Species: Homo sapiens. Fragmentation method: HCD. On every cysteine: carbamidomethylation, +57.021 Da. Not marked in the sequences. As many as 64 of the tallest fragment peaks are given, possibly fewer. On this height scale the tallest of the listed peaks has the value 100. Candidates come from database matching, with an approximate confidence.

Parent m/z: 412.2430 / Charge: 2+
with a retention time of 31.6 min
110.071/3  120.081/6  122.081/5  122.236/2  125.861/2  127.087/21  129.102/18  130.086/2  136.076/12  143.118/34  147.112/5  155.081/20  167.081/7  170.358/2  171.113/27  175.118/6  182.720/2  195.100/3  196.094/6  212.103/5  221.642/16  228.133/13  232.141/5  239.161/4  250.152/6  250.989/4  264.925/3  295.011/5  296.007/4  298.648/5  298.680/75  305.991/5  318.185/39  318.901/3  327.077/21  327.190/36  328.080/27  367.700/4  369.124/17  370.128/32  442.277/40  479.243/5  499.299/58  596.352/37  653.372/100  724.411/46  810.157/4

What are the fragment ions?
175.118 y1 +R | 232.141 y2 +G | 442.277 y4 +PI | 221.642 y4 2+ | 499.299 y5 +G | 250.152 y5 2+ | 596.352 y6 +P | 298.680 y6 2+ | 653.372 y7 +G | 327.190 y7 2+ | 724.411 y8 +A | 171.113 b2 +VA | 228.133 b3 +G | 143.118 a2 | 127.087 int GP-CO | 155.081 int GP | 212.103 int GPG

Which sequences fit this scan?
VAGPGPIGR (prob. 99%)

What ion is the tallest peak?
The ion y7 accounts for m/z 653.372: the last 7 residues (GPGPIGR), charge 1+.

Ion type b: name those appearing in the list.
b2 and b3.

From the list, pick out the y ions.
y1, y2, y4, y5, y6, y7 and y8.